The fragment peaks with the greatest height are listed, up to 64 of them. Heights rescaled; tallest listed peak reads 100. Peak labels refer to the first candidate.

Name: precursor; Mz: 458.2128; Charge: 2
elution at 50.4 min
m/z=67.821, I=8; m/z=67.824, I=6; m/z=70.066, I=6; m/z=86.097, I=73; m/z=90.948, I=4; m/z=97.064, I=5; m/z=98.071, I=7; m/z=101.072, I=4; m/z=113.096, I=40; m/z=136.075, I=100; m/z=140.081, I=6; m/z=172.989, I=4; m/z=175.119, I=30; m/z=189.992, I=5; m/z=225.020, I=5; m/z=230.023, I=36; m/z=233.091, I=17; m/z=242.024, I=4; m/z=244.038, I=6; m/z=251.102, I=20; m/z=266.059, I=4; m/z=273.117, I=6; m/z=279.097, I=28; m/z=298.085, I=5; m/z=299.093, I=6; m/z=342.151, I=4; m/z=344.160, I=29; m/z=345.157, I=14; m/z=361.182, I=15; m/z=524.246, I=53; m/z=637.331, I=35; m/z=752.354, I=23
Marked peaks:
- 175.119: y1 +R
- 361.182: y3 +AD
- 524.246: y4 +Y
- 637.331: y5 +I
- 752.354: y6 +D
- 279.097: b2 +YD
- 273.117: y2-NH3
- 344.160: y3-NH3
- 251.102: a2
- 86.097: Imm-L/I
- 136.075: Imm-Y
Interpretation: YDIYADR, probability 0.99
Modified residues: none
Calculated monoisotopic mass: 914.4134 Da
Precursor mass error: -2.6 ppm
Intensity explained: 68%
Bonds covered: 5 of 6
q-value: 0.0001
Protein match: C-type lectin domain-containing protein (CHLRE_03g155750v5, A0A2K3DW02)
Protein positions: 492-498
Order not shown by the fragments: A5-D6

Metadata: The sample was obtained from Chlamydomonas reinhardtii. Sample conditions: material: soluble secretome of mating gametes; extract: SDS-PAGE gel slice, tryptic digest. Protease used: trypsin. Which instrument? Orbitrap Fusion.